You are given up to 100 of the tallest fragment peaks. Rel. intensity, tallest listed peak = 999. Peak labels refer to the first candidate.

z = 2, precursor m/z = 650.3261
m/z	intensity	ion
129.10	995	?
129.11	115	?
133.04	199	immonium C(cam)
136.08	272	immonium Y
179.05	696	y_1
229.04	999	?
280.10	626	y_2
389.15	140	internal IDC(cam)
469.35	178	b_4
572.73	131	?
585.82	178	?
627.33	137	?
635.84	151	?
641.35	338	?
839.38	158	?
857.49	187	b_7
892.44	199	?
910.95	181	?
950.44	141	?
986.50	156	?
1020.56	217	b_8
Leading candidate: KKVIDC(cam)LYTC(cam)
Match probability: 90%
Alternative assignments: none
Modified residues: carbamidomethylation on C6 and carbamidomethylation on C10; Chemical formula: C56H94N14O17S2; Calculated mass: 1298.6363 Da; Error: +1.1 ppm; Intensity explained: 39%; Backbone bonds with an ion: 4 of 9; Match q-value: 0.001; Protein match: Calsyntenin-1 (CLSTN1, O94985); Location: 552-561; Protein's organism: Homo sapiens; Residues whose order the peaks leave open: K1-I4, D5-L7

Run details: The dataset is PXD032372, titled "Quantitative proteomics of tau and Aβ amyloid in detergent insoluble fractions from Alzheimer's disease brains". The sample originates from Homo sapiens. Recorded for this sample: material: frontal cortex; clinical group: Alzheimer's disease. Enzyme: Lys-N. MS instrument: Orbitrap Eclipse | fragmentation: HCD.